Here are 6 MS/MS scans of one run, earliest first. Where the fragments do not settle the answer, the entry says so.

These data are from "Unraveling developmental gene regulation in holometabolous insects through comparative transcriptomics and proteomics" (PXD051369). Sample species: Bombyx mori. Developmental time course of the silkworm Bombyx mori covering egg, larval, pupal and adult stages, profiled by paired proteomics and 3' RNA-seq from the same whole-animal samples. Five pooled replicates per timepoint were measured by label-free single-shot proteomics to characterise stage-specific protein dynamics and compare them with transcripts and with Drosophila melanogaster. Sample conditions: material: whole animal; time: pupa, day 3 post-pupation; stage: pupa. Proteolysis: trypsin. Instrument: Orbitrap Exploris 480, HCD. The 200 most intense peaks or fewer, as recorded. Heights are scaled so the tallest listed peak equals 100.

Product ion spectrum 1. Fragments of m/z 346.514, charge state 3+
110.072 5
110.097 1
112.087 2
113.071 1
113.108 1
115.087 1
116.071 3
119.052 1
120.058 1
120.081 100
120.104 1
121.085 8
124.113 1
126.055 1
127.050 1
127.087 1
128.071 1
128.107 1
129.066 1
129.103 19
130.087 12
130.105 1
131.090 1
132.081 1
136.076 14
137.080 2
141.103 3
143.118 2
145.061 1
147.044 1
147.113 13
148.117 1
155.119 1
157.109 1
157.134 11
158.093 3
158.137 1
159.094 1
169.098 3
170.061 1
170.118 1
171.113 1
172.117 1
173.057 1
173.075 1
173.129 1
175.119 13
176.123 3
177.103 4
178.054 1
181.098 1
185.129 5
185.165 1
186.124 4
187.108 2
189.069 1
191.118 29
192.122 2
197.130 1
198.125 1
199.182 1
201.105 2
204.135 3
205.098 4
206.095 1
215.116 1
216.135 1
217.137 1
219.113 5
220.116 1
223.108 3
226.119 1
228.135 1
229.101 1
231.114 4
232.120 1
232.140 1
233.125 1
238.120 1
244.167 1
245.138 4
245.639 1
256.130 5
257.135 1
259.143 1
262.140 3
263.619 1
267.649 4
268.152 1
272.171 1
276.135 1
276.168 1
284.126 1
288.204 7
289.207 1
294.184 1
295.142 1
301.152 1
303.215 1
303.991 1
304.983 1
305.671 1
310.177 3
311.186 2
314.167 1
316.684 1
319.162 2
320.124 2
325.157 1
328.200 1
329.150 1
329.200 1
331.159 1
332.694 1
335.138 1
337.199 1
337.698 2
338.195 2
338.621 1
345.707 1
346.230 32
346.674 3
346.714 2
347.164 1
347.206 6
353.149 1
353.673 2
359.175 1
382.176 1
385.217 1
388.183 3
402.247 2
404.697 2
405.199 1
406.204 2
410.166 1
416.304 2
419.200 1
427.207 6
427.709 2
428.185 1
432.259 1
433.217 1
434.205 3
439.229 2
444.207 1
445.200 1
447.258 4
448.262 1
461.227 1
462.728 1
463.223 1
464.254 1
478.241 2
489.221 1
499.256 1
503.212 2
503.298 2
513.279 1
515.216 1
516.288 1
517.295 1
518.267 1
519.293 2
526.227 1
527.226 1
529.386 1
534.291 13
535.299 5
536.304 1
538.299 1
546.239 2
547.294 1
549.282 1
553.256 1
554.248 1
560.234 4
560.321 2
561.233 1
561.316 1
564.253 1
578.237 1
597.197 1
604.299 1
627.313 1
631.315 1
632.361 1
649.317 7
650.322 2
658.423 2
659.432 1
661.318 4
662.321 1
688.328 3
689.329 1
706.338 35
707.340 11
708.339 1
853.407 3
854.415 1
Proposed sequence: IAFGDSK(+57.02)DK
Posterior probability: 0.65
Runners-up: IAFGDSKD(+57.02)K - 0.05
These differ only in where the modification sits.
Identified fragments, taking the likeliest candidate: imm(F) = 120.081 | imm(F) M+1 = 121.085 | y1-H2O = 129.103 | y1-NH3 = 130.087 | y1-H2O M+1 = 130.105 | y1-NH3 M+1 = 131.090 | GD-CO internal = 145.061 | y1 = 147.113 | y1 M+1 = 148.117 | a2 = 157.134 | a2 M+1 = 158.137 | GD internal = 173.057 | FG-CO internal = 177.103 | b2 = 185.129 | AF-CO internal = 191.118 | AF-CO internal M+1 = 192.122 | FG internal = 205.098 | AF internal = 219.113 | AF internal M+1 = 220.116 | y2 = 262.140 | y4(2+) = 267.649 | y4(2+) M+1 = 268.152 | AFG internal = 276.135 | K(+57.02)D internal = 301.152 | FGD internal = 320.124 | y6(2+) = 353.673 | DSK(+57.02) internal = 388.183 | y7(2+) = 427.207 | y7(2+) M+1 = 427.709 | y3 = 447.258 | y3 M+1 = 448.262 | y8(2+) = 462.728 | DSK(+57.02)D internal = 503.212 | y4 = 534.291 | y4 M+1 = 535.299 | y4 M+2 = 536.304 | y5 = 649.317 | y5 M+1 = 650.322 | y6-H2O = 688.328 | y6-H2O M+1 = 689.329 | y6 = 706.338 | y6 M+1 = 707.340 | y6 M+2 = 708.339 | y7 = 853.407 | y7 M+1 = 854.415

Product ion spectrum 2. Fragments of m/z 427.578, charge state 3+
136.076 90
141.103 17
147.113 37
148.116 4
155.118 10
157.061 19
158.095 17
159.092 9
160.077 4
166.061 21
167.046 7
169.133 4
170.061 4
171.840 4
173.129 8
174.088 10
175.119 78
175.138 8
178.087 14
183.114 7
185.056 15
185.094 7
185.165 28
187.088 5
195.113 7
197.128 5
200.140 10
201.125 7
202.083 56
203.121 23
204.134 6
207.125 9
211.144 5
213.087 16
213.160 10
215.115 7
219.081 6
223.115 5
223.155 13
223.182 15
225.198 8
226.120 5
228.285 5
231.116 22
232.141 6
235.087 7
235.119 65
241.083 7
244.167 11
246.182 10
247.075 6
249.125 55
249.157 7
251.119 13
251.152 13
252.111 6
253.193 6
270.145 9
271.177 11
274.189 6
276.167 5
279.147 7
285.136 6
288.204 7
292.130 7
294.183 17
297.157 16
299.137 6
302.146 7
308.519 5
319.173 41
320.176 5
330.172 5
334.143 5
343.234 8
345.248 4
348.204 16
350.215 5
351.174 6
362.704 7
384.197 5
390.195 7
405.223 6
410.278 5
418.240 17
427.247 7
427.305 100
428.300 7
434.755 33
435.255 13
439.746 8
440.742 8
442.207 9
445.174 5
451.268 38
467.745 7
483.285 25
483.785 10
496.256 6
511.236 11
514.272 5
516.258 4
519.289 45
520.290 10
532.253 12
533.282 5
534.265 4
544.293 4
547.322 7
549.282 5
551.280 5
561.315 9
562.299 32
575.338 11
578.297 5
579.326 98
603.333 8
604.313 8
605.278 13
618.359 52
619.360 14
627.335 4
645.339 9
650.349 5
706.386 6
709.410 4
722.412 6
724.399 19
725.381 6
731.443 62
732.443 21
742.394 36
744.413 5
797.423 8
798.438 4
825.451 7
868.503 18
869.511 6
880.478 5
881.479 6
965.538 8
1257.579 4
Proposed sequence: SNIPHLVTVSGR at M+1
Posterior probability: 0.99
Runners-up: none close
Identified fragments: y1-NH3 = 158.095 | a2 = 174.088 | y1 = 175.119 | b2-NH3 = 185.056 | b2 = 202.083 | y2-NH3 = 215.115 | y2 = 232.141 | b3-H2O = 297.157 | y3-NH3 = 302.146 | y3 = 319.173 | y3 M+1 = 320.176 | IPH internal = 348.204 | y4 = 418.240 | y8(2+) = 434.755 | y8(2+) M+1 = 435.255 | HLVT internal = 451.268 | y9(2+) = 483.285 | y9(2+) M+1 = 483.785 | y5 = 519.289 | y5 M+1 = 520.290 | b5-NH3 = 532.253 | b5 = 549.282 | y6 = 618.359 | y6 M+1 = 619.360 | b6-NH3 = 645.339 | y7 = 731.443 | y7 M+1 = 732.443 | b7-NH3 = 744.413 | y8 = 868.503 | y8 M+1 = 869.511

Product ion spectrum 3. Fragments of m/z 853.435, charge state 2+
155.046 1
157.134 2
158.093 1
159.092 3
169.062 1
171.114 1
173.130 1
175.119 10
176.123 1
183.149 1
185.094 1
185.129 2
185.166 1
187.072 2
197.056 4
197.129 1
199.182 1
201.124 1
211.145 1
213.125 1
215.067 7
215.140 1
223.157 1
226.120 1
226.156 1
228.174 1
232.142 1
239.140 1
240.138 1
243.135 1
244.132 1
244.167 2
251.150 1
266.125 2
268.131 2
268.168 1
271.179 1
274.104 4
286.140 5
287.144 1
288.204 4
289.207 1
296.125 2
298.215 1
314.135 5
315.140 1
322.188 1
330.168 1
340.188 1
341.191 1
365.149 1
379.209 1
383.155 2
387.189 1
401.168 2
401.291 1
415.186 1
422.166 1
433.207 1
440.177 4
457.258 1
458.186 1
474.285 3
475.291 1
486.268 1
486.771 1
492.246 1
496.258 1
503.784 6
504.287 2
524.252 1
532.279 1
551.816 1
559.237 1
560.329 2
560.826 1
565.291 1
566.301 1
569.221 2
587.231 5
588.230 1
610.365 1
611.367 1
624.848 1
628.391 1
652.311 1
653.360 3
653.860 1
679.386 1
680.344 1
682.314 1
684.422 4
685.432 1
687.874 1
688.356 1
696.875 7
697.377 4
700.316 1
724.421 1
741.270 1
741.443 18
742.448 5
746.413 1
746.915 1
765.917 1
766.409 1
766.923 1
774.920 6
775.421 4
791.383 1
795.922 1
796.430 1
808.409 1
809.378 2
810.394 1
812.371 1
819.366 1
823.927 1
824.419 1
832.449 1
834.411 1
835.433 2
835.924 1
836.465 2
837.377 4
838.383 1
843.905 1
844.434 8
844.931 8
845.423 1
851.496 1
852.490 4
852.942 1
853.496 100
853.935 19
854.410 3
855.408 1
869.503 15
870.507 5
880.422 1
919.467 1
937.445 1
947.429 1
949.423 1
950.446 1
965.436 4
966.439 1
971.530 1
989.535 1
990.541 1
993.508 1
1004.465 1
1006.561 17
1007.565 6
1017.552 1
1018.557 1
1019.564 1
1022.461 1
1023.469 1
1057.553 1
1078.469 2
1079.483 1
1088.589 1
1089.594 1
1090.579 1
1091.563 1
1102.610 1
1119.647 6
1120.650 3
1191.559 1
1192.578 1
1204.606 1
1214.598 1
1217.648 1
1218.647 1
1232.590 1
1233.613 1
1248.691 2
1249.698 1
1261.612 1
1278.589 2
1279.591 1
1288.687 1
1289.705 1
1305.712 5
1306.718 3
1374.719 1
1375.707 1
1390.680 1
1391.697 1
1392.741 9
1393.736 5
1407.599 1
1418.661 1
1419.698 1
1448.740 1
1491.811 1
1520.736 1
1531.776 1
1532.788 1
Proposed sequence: DGVT(+27.99)GELHQGPLWLR
Posterior probability: 0.25
Runners-up: (+27.99)-DGVTGELHQGPLWLR - 0.10
These differ only in where the modification sits.
Identified fragments, taking the likeliest candidate: b2-H2O = 155.046 | y1-NH3 = 158.093 | imm(W) = 159.092 | T(+27.99)G-H2O internal = 169.062 | y1 = 175.119 | y1 M+1 = 176.123 | PL-CO internal = 183.149 | T(+27.99)G internal = 187.072 | PL internal = 211.145 | EL-CO internal = 215.140 | LH-CO internal = 223.157 | EL internal = 243.135 | a3 = 244.132 | LH internal = 251.150 | HQ internal = 266.125 | GVT(+27.99)-H2O internal = 268.131 | GPL internal = 268.168 | y2-NH3 = 271.179 | GVT(+27.99) internal = 286.140 | GVT(+27.99) internal M+1 = 287.144 | y2 = 288.204 | y2 M+1 = 289.207 | LHQ internal = 379.209 | b4-H2O = 383.155 | b4 = 401.168 | VT(+27.99)GE internal = 415.186 | b5-H2O = 440.177 | y3-NH3 = 457.258 | b5 = 458.186 | y3 = 474.285 | y3 M+1 = 475.291 | y8(2+) = 503.784 | y8(2+) M+1 = 504.287 | y9-NH3(2+) = 551.816 | a6 = 559.237 | y9(2+) = 560.329 | y9(2+) M+1 = 560.826 | b6-H2O = 569.221 | b6 = 587.231 | b6 M+1 = 588.230 | y10(2+) = 624.848 | y11(2+) = 653.360 | y11(2+) M+1 = 653.860 | y5 = 684.422 | y5 M+1 = 685.432 | b7 = 700.316 | y6-NH3 = 724.421 | y6 = 741.443 | y6 M+1 = 742.448 | y14(2+) = 795.922 | y14(2+) M+1 = 796.430 | a8 = 809.378 | b8-H2O = 819.366 | b8 = 837.377 | b8 M+1 = 838.383 | prec-H2O(2+) = 844.434 | prec-H2O(2+) M+1 = 844.931 | y7 = 869.503 | y7 M+1 = 870.507 | a9 = 937.445 | b9-H2O = 947.429 | b9 = 965.436 | b9 M+1 = 966.439 | y8-NH3 = 989.535 | y8-NH3 M+1 = 990.541 | y8 = 1006.561 | y8 M+1 = 1007.565 | b10 = 1022.461 | b10 M+1 = 1023.469 | y9-NH3 = 1102.610 | y9 = 1119.647 | y9 M+1 = 1120.650 | a12 = 1204.606 | b12 = 1232.590 | y10 = 1248.691 | y10 M+1 = 1249.698 | y11-NH3 = 1288.687 | y11 = 1305.712 | y11 M+1 = 1306.718

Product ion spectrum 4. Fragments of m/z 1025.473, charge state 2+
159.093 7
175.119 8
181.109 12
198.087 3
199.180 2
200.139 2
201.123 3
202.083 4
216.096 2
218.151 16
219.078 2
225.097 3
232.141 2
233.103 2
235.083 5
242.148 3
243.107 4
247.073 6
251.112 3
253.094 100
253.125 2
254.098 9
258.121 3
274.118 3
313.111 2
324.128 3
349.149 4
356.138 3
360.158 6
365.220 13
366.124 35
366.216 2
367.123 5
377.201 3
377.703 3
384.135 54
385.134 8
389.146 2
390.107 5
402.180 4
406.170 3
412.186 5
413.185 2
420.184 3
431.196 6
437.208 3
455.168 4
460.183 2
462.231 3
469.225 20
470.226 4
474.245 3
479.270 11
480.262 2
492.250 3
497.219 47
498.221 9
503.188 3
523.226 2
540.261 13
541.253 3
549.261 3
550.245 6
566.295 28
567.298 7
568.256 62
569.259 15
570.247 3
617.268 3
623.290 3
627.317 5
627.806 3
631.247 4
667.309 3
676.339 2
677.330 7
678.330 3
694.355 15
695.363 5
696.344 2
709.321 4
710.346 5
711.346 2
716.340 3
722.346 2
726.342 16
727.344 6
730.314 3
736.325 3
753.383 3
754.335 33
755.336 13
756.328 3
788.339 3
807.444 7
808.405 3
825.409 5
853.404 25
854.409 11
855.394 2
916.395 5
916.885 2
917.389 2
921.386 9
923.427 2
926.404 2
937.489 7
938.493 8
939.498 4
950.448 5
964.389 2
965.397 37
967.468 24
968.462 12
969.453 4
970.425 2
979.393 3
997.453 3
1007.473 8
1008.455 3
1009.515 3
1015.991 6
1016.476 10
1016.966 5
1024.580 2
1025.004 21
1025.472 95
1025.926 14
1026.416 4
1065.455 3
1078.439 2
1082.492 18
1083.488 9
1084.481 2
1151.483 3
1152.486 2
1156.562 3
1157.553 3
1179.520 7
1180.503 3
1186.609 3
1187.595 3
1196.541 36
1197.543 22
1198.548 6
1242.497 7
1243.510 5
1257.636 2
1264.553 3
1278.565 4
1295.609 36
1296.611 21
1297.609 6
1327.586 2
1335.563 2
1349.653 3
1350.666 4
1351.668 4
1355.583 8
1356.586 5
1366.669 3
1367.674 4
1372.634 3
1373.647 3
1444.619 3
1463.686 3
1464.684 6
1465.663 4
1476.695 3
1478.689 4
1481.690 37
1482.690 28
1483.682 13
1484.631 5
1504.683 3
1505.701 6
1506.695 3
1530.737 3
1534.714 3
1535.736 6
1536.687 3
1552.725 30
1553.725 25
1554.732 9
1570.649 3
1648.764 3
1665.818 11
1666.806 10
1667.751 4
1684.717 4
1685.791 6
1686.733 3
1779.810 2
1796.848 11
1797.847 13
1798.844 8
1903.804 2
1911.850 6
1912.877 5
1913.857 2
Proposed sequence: HDMLAWVNDC(+57.02)LQSNFAK at M+1
Posterior probability: 0.99
Runners-up: none close
Identified fragments: imm(W) = 159.093 | QS-H2O internal = 198.087 | y2-H2O = 200.139 | y2-NH3 = 201.123 | SN internal = 202.083 | QS internal = 216.096 | y2 = 218.151 | a2 = 225.097 | b2-H2O = 235.083 | LQ internal = 242.148 | b2 = 253.094 | b2 M+1 = 254.098 | SNF internal = 349.149 | a3 = 356.138 | DML internal = 360.158 | y3 = 365.220 | b3-H2O = 366.124 | b3 = 384.135 | NDC(+57.02) internal = 390.107 | C(+57.02)LQ internal = 402.180 | DMLA internal = 431.196 | y4-NH3 = 462.231 | a4 = 469.225 | a4 M+1 = 470.226 | b4 = 497.219 | b4 M+1 = 498.221 | a5 = 540.261 | y5-NH3 = 549.261 | b5-H2O = 550.245 | y5 = 566.295 | y5 M+1 = 567.298 | b5 = 568.256 | b5 M+1 = 569.259 | y6-H2O = 676.339 | y6-NH3 = 677.330 | y6-NH3 M+1 = 678.330 | y6 = 694.355 | y6 M+1 = 695.363 | a6 = 726.342 | a6 M+1 = 727.344 | b6-H2O = 736.325 | b6 = 754.335 | b6 M+1 = 755.336 | y7 = 807.444 | a7 = 825.409 | b7 = 853.404 | b7 M+1 = 854.409 | b15(2+) = 916.395 | y8-NH3 = 950.448 | y8 = 967.468 | b9-NH3 = 1065.455 | y10-NH3 = 1179.520 | y10 = 1196.541 | y10 M+1 = 1197.543 | y10 M+2 = 1198.548 | b10 = 1242.497 | b10 M+1 = 1243.510 | y11 = 1295.609 | y11 M+1 = 1296.611 | y11 M+2 = 1297.609 | b11 = 1355.583 | b11 M+1 = 1356.586 | y12-H2O = 1463.686 | y12-H2O M+1 = 1464.684 | y12 = 1481.690 | y12 M+1 = 1482.690 | y12 M+2 = 1483.682 | y13-H2O = 1534.714 | y13 = 1552.725 | y13 M+1 = 1553.725 | y13 M+2 = 1554.732 | y14 = 1665.818 | b14 = 1684.717 | y15-NH3 = 1779.810 | y15 = 1796.848 | y15 M+1 = 1797.847 | y15 M+2 = 1798.844

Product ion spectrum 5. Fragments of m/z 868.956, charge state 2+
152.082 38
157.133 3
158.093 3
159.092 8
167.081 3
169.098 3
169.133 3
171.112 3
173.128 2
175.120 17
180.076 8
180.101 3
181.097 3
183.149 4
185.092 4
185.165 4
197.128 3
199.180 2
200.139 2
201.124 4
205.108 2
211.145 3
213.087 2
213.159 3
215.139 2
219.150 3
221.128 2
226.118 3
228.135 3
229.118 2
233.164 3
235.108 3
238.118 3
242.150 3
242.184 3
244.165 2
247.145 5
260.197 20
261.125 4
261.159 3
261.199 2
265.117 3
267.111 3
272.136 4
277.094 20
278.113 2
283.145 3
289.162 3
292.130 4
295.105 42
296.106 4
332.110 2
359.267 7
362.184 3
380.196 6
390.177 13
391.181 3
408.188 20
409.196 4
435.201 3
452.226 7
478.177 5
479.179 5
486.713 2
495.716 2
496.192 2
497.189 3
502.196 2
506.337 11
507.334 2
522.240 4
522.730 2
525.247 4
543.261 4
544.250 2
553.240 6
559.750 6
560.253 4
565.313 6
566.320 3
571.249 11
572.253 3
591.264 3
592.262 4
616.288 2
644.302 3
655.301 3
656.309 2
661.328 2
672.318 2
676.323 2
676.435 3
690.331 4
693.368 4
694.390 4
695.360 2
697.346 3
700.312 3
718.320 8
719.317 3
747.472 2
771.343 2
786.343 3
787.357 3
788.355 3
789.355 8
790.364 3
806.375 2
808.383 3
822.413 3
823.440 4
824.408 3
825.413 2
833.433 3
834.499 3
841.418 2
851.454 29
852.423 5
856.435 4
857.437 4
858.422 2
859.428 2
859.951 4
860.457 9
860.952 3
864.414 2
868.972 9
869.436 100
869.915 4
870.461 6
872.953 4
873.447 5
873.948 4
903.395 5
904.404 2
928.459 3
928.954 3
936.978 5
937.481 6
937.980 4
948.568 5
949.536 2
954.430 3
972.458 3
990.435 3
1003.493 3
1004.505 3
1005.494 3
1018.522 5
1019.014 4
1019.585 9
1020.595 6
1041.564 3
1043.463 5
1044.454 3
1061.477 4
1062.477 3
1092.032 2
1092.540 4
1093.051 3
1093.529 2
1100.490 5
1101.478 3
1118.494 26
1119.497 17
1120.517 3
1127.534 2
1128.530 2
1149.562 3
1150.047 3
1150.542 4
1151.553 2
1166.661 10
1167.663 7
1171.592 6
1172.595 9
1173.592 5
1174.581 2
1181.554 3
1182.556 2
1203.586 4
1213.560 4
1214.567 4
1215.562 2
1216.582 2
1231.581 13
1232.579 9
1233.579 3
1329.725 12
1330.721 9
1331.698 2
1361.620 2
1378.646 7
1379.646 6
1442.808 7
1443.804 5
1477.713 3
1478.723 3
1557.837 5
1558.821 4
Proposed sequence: (+42.01)-HDIYFANSAGIFVLK
Posterior probability: 0.75
Runners-up: none close
Identified fragments: a1 = 152.082 | GI internal = 171.112 | b1 = 180.076 | VL-CO internal = 185.165 | DI-CO internal = 201.124 | VL internal = 213.159 | FV-CO internal = 219.150 | DI internal = 229.118 | IF-CO internal = 233.164 | AGI internal = 242.150 | FV internal = 247.145 | y2 = 260.197 | IF internal = 261.159 | y2 M+1 = 261.199 | a2 = 267.111 | b2-H2O = 277.094 | b2 = 295.105 | b2 M+1 = 296.106 | y3 = 359.267 | a3 = 380.196 | b3-H2O = 390.177 | b3-H2O M+1 = 391.181 | b3 = 408.188 | b8-H2O(2+) = 486.713 | b8(2+) = 495.716 | y4 = 506.337 | b9-H2O(2+) = 522.240 | b9-NH3(2+) = 522.730 | a4 = 543.261 | b4-H2O = 553.240 | b10(2+) = 559.750 | b10(2+) M+1 = 560.253 | b4 = 571.249 | b4 M+1 = 572.253 | b11(2+) = 616.288 | y6 = 676.435 | a5 = 690.331 | b5-H2O = 700.312 | b5 = 718.320 | b5 M+1 = 719.317 | y7 = 747.472 | b6-H2O = 771.343 | b6 = 789.355 | b6 M+1 = 790.364 | y8 = 834.499 | prec-H2O(2+) = 859.951 | prec-H2O(2+) M+1 = 860.457 | prec-H2O(2+) M+2 = 860.952 | b7 = 903.395 | b7 M+1 = 904.404 | b8 = 990.435 | y10 = 1019.585 | y10 M+1 = 1020.595 | b9-H2O = 1043.463 | b9-NH3 = 1044.454 | b9 = 1061.477 | b9 M+1 = 1062.477 | b10-H2O = 1100.490 | b10-NH3 = 1101.478 | b10 = 1118.494 | b10 M+1 = 1119.497 | y11 = 1166.661 | y11 M+1 = 1167.663 | a11 = 1203.586 | b11-H2O = 1213.560 | b11-H2O M+1 = 1214.567 | b11-H2O M+2 = 1215.562 | b11 = 1231.581 | b11 M+1 = 1232.579 | b11 M+2 = 1233.579 | y12 = 1329.725 | y12 M+1 = 1330.721 | b12-NH3 = 1361.620 | b12 = 1378.646 | b12 M+1 = 1379.646 | y13 = 1442.808 | y13 M+1 = 1443.804 | b13 = 1477.713 | b13 M+1 = 1478.723 | y14 = 1557.837

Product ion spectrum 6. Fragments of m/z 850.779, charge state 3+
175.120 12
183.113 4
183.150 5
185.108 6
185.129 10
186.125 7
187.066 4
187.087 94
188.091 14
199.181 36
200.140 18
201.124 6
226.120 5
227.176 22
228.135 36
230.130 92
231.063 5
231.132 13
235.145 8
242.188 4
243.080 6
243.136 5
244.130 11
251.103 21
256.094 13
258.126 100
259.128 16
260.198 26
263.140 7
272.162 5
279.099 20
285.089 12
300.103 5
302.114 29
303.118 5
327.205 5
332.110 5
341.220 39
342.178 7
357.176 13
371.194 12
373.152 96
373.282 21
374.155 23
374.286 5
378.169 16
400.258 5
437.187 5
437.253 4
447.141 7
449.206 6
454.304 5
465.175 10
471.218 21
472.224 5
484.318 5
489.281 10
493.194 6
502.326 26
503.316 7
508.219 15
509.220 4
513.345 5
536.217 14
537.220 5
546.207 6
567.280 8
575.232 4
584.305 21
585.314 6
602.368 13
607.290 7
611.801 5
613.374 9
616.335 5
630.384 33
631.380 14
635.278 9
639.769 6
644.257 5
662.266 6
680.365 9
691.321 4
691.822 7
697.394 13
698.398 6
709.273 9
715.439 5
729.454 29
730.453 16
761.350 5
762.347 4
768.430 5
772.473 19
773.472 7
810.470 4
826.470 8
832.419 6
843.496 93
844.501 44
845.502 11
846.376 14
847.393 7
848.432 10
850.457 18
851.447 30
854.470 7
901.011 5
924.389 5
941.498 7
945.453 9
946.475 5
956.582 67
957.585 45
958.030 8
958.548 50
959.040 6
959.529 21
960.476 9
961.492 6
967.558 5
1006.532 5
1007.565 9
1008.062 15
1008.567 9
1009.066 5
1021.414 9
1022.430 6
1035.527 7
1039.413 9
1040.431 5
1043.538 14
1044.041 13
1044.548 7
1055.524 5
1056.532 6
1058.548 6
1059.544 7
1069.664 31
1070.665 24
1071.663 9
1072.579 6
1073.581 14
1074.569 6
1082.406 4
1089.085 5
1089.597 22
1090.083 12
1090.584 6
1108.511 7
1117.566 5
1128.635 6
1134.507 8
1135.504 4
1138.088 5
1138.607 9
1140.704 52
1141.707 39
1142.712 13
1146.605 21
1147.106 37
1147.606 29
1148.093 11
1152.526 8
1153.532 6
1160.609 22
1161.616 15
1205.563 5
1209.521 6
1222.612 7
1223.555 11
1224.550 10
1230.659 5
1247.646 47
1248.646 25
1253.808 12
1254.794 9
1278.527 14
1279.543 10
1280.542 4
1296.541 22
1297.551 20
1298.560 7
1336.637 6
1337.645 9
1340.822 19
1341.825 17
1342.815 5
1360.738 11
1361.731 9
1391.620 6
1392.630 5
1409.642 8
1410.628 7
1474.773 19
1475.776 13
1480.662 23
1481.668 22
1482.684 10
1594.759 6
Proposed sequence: AWDYVDDTDKSIAILNVQEILK at M+1
Posterior probability: 0.99
Runners-up: none close
Identified fragments: SI-H2O internal = 183.113 | IA internal = 185.129 | IL-CO internal = 199.181 | LN-CO internal = 200.140 | SI internal = 201.124 | IL internal = 227.176 | LN internal = 228.135 | a2 = 230.130 | DD internal = 231.063 | a2 M+1 = 231.132 | YV-CO internal = 235.145 | y2-H2O = 242.188 | EI internal = 243.136 | DK internal = 244.130 | DY-CO internal = 251.103 | b2 = 258.126 | b2 M+1 = 259.128 | y2 = 260.198 | YV internal = 263.140 | SIA internal = 272.162 | DY internal = 279.099 | WD internal = 302.114 | WD internal M+1 = 303.118 | LNV internal = 327.205 | DDT internal = 332.110 | ILN internal = 341.220 | NVQ internal = 342.178 | VQE internal = 357.176 | QEI internal = 371.194 | b3 = 373.152 | y3 = 373.282 | b3 M+1 = 374.155 | y3 M+1 = 374.286 | DYV internal = 378.169 | KSIA internal = 400.258 | DDTD internal = 447.141 | WDY internal = 465.175 | NVQE internal = 471.218 | NVQE internal M+1 = 472.224 | y4-H2O = 484.318 | DYVD internal = 493.194 | y4 = 502.326 | a4 = 508.219 | a4 M+1 = 509.220 | b4 = 536.217 | b4 M+1 = 537.220 | y5 = 630.384 | b11-H2O(2+) = 639.769 | y6 = 729.454 | y6 M+1 = 730.453 | y7-NH3 = 826.470 | y7 = 843.496 | y7 M+1 = 844.501 | y7 M+2 = 845.502 | y8 = 956.582 | y8 M+1 = 957.585 | y17(2+) = 958.030 | b17(2+) = 960.476 | y18(2+) = 1007.565 | y18(2+) M+1 = 1008.062 | y18(2+) M+2 = 1008.567 | y18(2+) M+3 = 1009.066 | y9 = 1069.664 | y9 M+1 = 1070.665 | y9 M+2 = 1071.663 | y19(2+) = 1089.085 | y20-NH3(2+) = 1138.088 | y10 = 1140.704 | y10 M+1 = 1141.707 | y10 M+2 = 1142.712 | y20(2+) = 1146.605 | y20(2+) M+1 = 1147.106 | y20(2+) M+2 = 1147.606 | b10 = 1209.521 | b11-H2O = 1278.527 | b11 = 1296.541 | b11 M+1 = 1297.551 | b11 M+2 = 1298.560 | y12 = 1340.822 | y12 M+1 = 1341.825 | b12-H2O = 1391.620 | b12-H2O M+1 = 1392.630 | b12 = 1409.642 | b13 = 1480.662 | b13 M+1 = 1481.668 | b13 M+2 = 1482.684